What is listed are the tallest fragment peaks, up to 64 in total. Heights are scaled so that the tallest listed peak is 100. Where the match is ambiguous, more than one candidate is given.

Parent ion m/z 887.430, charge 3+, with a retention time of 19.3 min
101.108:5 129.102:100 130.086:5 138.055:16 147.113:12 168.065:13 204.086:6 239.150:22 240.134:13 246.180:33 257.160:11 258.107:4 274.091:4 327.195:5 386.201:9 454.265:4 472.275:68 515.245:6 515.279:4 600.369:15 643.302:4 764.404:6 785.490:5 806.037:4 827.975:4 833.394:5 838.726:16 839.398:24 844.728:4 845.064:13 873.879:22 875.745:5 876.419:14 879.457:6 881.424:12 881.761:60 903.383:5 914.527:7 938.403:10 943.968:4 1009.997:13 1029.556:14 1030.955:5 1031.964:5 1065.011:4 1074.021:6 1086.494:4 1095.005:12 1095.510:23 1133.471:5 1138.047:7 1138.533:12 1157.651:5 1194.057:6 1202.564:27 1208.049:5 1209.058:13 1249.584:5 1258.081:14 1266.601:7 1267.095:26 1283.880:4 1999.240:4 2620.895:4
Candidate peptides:
1) KQEEQMETEQQNKDEGKKPEVK [99%]
Modifications: none; Elemental formula: C109H182N32O43S; Organism: Homo sapiens; Precursor neutral mass: 2659.268 Da; Order taken from the database: T8-E9, Q10-N12, G16-K17, P19-E20
Identified fragments: 147.11 -> y1 | 246.18 -> y2 | 472.28 -> y4 | 600.37 -> y5 | 785.49 -> y7 | 914.53 -> y8 | 1029.56 -> y9 | 515.28 -> y9^2 | 1157.65 -> y10 | 764.40 -> y13^2 | 879.46 -> y15^2 | 943.97 -> y16^2 | 1138.05 -> y19^2 | 1202.56 -> y20^2 | 1266.60 -> y21^2 | 844.73 -> y21^3 | 257.16 -> b2 | 386.20 -> b3 | 515.25 -> b4 | 643.30 -> b5 | 903.38 -> b7 | 1133.47 -> b9 | 873.88 -> b14^2 | 938.40 -> b15^2 | 1030.96 -> b17^2 | 1095.01 -> b18^2 | 1208.05 -> b20^2 | 129.10 -> y1-18 | 130.09 -> y1-17 | 454.27 -> y4-18 | 1065.01 -> y18-17^2 | 1194.06 -> y20-17^2 | 1258.08 -> y21-17^2 | 239.15 -> b2-18 | 240.13 -> b2-17 | 1086.49 -> b18-17^2 | 101.11 -> a1 | 881.42 -> parent-18^3 | 881.76 -> parent-17^3 | 258.11 -> QE internal | 1095.51 -> b18^2+i

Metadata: The sample comes from Homo sapiens. Conditions of this sample: method: strong cation exchange fractionation; extract: strong cation exchange peptide fraction; fraction: SCX fraction 4. Proteolysis was carried out with trypsin. Fragmented using HCD.